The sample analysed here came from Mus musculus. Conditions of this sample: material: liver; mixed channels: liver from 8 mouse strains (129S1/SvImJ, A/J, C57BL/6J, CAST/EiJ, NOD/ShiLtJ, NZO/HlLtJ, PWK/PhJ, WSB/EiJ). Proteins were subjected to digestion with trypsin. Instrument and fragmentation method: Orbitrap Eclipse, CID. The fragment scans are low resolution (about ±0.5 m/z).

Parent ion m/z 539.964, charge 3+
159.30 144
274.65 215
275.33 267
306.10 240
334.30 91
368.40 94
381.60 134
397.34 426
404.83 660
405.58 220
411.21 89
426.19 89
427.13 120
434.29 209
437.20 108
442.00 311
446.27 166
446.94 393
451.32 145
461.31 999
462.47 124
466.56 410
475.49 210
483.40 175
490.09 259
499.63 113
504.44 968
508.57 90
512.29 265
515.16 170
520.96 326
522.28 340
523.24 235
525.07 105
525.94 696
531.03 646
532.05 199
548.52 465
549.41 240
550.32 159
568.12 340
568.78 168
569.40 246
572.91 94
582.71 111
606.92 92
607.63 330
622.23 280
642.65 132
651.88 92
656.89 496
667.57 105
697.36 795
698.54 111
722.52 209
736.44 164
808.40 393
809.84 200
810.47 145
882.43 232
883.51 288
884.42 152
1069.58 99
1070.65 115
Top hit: (+304.21)-AVFWIEYVMR - secure, 99%
Mods: a TMTpro tag on the N-terminus; Elemental formula: C72[13C]7H117N15[15N]2O17S; Matched intensity: 30%; Cleavages seen: 7 of 9; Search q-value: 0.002; Taxon: Mus musculus; Measured neutral mass: 1616.870 Da
Marked peaks: 306.10 y2, 461.31 b5^2+, 525.94 b6^2+, 568.12 y4, 607.63 b7^2+, 622.23 b3, 656.89 b8^2+, 697.36 y5, 698.54 y5 iso1, 722.52 b9^2+, 808.40 b4, 810.47 y6